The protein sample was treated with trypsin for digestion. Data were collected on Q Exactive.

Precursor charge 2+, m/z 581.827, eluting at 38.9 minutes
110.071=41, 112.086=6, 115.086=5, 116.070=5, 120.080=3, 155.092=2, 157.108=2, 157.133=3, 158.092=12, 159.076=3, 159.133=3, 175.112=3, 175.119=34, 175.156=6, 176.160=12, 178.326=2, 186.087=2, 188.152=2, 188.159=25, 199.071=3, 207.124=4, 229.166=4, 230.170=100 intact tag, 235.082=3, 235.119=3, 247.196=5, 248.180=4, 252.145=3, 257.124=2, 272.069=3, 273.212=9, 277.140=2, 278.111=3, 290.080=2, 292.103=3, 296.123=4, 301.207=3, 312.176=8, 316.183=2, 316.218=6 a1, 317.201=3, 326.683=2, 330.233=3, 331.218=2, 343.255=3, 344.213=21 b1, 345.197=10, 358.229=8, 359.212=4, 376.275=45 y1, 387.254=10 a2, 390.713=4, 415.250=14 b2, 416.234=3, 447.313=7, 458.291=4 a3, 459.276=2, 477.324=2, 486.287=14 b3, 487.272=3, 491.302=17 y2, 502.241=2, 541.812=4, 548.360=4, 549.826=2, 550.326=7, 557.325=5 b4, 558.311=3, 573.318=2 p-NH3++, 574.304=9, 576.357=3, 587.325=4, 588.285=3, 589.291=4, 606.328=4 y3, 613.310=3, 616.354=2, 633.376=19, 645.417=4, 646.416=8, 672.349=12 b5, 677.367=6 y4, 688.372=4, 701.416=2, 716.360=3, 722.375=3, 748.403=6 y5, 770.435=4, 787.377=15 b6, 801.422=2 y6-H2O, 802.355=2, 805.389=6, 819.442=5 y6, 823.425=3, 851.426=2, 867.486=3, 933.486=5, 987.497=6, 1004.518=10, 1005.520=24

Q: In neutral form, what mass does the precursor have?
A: From (m/z − 1.00728) × 2 we get 1161.639 Da.

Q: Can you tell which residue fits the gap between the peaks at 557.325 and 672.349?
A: The gap amounts to 115.024; the matching residue is asparagine (N) with deamidation at residue mass 115.027.

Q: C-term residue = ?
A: That is lysine (K).

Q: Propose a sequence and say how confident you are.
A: (+229.16)-NAAAN(+0.98)DK(+229.16)
Confidence: 99%

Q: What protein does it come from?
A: Cytoplasmic dynein 1 heavy chain 1 (DYNC1H1, Q14204), residues 3233 to 3239.

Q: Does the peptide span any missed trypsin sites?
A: None were missed.

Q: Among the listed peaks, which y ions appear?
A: y1, y2, y3, y4, y5 and y6.

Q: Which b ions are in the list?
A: b1, b2, b3, b4, b5 and b6.